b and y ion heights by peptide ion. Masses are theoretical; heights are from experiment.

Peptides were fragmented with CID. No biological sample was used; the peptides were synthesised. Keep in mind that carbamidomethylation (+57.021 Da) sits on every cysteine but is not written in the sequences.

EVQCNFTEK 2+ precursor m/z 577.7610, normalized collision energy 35
229.118 3 b2
276.155 9 y2
319.661 1 y5^2+
357.177 4 b3
377.203 37 y3
399.676 1 y6^2+
463.705 100 y7^2+
513.240 2 y8^2+
517.208 2 b4
524.271 24 y4
631.250 1 b5
638.314 46 y5
778.319 2 b6
798.345 88 y6
879.367 2 b7
926.404 20 y7
1008.409 2 b8
1025.472 1 y8

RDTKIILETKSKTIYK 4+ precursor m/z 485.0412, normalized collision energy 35
147.113 1 y1
167.764 1 b4^3+
187.095 1 b3^2+
205.459 1 b5^3+
212.134 1 y3^2+
218.139 1 y5^3+
243.154 1 b6^3+
247.150 1 y6^3+
251.143 1 b4^2+
262.658 1 y4^2+
272.135 12 b2
289.848 1 y7^3+
307.685 3 b5^2+
310.176 1 y2
323.531 1 y8^3+
357.545 1 b9^3+
364.227 2 b6^2+
370.221 2 y6^2+
373.183 1 b3
400.243 1 b10^3+
404.240 1 y10^3+
420.769 1 b7^2+
423.260 1 y3
429.254 17 b11^3+
434.269 1 y7^2+
471.952 3 b12^3+
479.629 1 y12^3+
484.792 1 y8^2+
501.278 9 b4
505.635 1 b13^3+
522.327 1 y13^3+
524.308 2 y4
543.330 1 b14^3+
549.314 2 y9^2+
594.352 1 y15^3+
597.684 3 b15^3+
599.861 1 b10^2+
605.856 17 y10^2+
614.362 5 b5
643.377 100 b11^2+
652.403 1 y5
662.398 17 y11^2+
707.425 1 b12^2+
718.940 13 y12^2+
727.446 1 b6
739.435 4 y6
814.491 1 b14^2+
833.511 1 y14^2+
840.530 1 b7
867.530 1 y7
968.578 1 y8
969.573 1 b8
1070.620 1 b9
1097.620 1 y9
1210.704 1 y10

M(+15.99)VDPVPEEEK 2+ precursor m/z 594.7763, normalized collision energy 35
247.111 20 b2
276.155 3 y2
316.150 1 y5^2+
362.138 48 b3
365.685 1 y6^2+
405.198 2 y3
414.211 3 y7^2+
459.191 2 b4
471.724 2 y8^2+
521.259 1 y9^2+
534.241 2 y4
558.259 44 b5
631.293 78 y5
655.312 1 b6
730.362 2 y6
784.355 2 b7
827.415 100 y7
913.397 6 b8
942.441 77 y8
1041.510 3 y9
1042.440 3 b9

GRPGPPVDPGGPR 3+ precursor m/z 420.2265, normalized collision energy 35
136.589 1 y2^2+
156.095 1 b3^2+
165.100 1 y3^2+
175.119 3 y1
214.130 6 b2
233.132 7 b5^2+
242.137 86 y5^2+
272.172 2 y2
281.658 26 b6^2+
299.651 39 y6^2+
311.183 1 b3
329.193 4 y3
331.193 68 b7^2+
368.204 4 b4
386.215 15 y4
388.706 100 b8^2+
397.711 5 y8^2+
437.233 3 b9^2+
446.238 1 y9^2+
465.257 4 b5
465.743 4 b10^2+
474.749 1 y10^2+
483.267 57 y5
494.254 1 b11^2+
523.275 12 y11^2+
562.310 1 b6
598.294 38 y6
601.325 1 y12^2+
661.378 17 b7
697.363 5 y7
776.405 27 b8
794.416 3 y8

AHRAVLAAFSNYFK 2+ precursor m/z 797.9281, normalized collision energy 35
294.181 10 y2
360.219 7 b7^2+
365.204 11 b3
395.738 7 b8^2+
436.242 5 b4
457.245 13 y3
469.272 12 b9^2+
474.235 5 y8^2+
512.788 19 b10^2+
530.777 8 y9^2+
535.310 14 b5
569.809 35 b11^2+
571.287 10 y4
580.311 1 y10^2+
648.394 25 b6
651.341 100 b12^2+
658.320 21 y5
693.880 21 y12^2+
719.431 38 b7
724.875 67 b13^2+
762.410 35 y13^2+
790.468 33 b8
805.388 8 y6
876.425 22 y7
937.537 36 b9
947.462 22 y8
1024.569 11 b10
1060.546 18 y9
1138.612 31 b11
1159.615 7 y10
1230.652 18 y11
1301.675 44 b12
1386.753 1 y12
1448.743 24 b13

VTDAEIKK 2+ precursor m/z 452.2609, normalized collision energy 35
147.113 5 y1
201.123 25 b2
259.171 1 y4^2+
275.208 4 y2
294.689 1 y5^2+
316.150 7 b3
352.203 10 y6^2+
379.208 1 b7^2+
387.187 3 b4
388.292 17 y3
402.727 54 y7^2+
516.230 9 b5
517.334 10 y4
588.372 21 y5
629.314 14 b6
703.398 100 y6
757.409 2 b7
804.446 25 y7

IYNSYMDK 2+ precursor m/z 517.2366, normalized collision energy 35
147.113 1 y1
262.140 2 y2
277.155 22 b2
322.141 1 y5^2+
379.163 1 y6^2+
391.198 5 b3
393.180 3 y3
460.695 3 y7^2+
478.230 2 b4
556.244 4 y4
641.293 1 b5
643.276 13 y5
757.319 100 y6
772.333 1 b6
887.360 3 b7
920.382 17 y7

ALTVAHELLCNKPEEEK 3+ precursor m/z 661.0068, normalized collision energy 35
185.128 1 b2
203.103 1 y3^2+
276.155 15 y2
286.176 6 b3
297.174 1 b6^2+
316.150 1 y5^2+
361.695 1 b7^2+
380.198 2 y6^2+
385.245 2 b4
405.198 4 y3
418.237 1 b8^2+
437.219 2 y7^2+
456.282 2 b5
474.779 1 b9^2+
517.235 5 y8^2+
534.241 2 y4
554.795 1 b10^2+
573.777 6 y9^2+
630.319 4 y10^2+
631.293 56 y5
694.840 14 y11^2+
722.383 5 b7
724.390 2 b13^2+
759.388 8 y6
788.911 6 b14^2+
798.888 100 y13^2+
835.467 17 b8
848.422 64 y14^2+
853.433 52 b15^2+
873.431 8 y7
948.551 20 b9
1033.462 6 y8
1108.582 6 b10
1146.546 2 y9
1222.625 6 b11
1259.630 2 y10
1350.720 1 b12
1388.673 1 y11
1525.732 1 y12
1576.815 1 b14
1596.769 1 y13

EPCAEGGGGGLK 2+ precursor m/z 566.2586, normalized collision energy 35
227.103 1 b2
260.197 1 y2
273.156 1 y7^2+
317.218 3 y3
337.677 1 y8^2+
373.196 1 y9^2+
374.240 4 y4
431.261 8 y5
453.211 47 y10^2+
458.170 1 b4
488.283 11 y6
545.304 100 y7
587.213 1 b5
644.234 1 b6
674.347 39 y8
701.256 1 b7
745.384 17 y9
758.277 1 b8
815.299 1 b9
872.320 1 b10
905.415 3 y10
985.404 1 b11

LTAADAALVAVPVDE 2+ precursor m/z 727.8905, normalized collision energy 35
215.139 1 b2
263.087 3 y2
286.176 1 b3
357.213 1 b4
362.156 1 y3
459.209 100 y4
472.240 1 b5
543.277 2 b6
558.277 27 y5
614.314 9 b7
629.314 55 y6
826.467 68 b9
841.467 6 y8
897.504 25 b10
912.504 3 y9
983.541 1 y10
996.572 72 b11
1098.568 1 y11
1169.605 1 y12
1192.694 3 b13
1307.721 2 b14
1341.690 1 y14

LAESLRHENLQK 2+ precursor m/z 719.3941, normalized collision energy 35
275.171 7 y2
314.171 1 b3
388.255 8 y3
401.203 1 b4
404.227 1 b7^2+
462.754 1 y7^2+
468.749 3 b8^2+
502.298 17 y4
514.287 5 b5
519.296 2 y8^2+
525.770 23 b9^2+
562.812 18 y9^2+
582.312 30 b10^2+
627.333 7 y10^2+
631.341 6 y5
646.341 100 b11^2+
662.852 10 y11^2+
670.388 20 b6
768.400 11 y6
807.447 12 b7
924.501 7 y7
936.490 25 b8
1037.585 1 y8
1050.533 18 b9
1124.617 3 y9
1163.617 29 b10
1253.660 2 y10
1291.675 13 b11

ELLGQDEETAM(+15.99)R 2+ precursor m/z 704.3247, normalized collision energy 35
243.134 8 b2
322.154 9 y2
356.218 6 b3
376.666 1 y6^2+
393.191 15 y3
413.239 3 b4
434.179 1 y7^2+
494.239 37 y4
498.209 5 y8^2+
526.719 25 y9^2+
541.298 6 b5
583.261 100 y10^2+
623.282 24 y5
639.803 5 y11^2+
656.325 5 b6
752.324 24 y6
785.368 3 b7
867.351 75 y7
914.410 5 b8
995.410 14 y8
1015.458 4 b9
1052.431 60 y9
1086.495 3 b10
1165.515 9 y10
1233.530 3 b11
1278.599 1 y11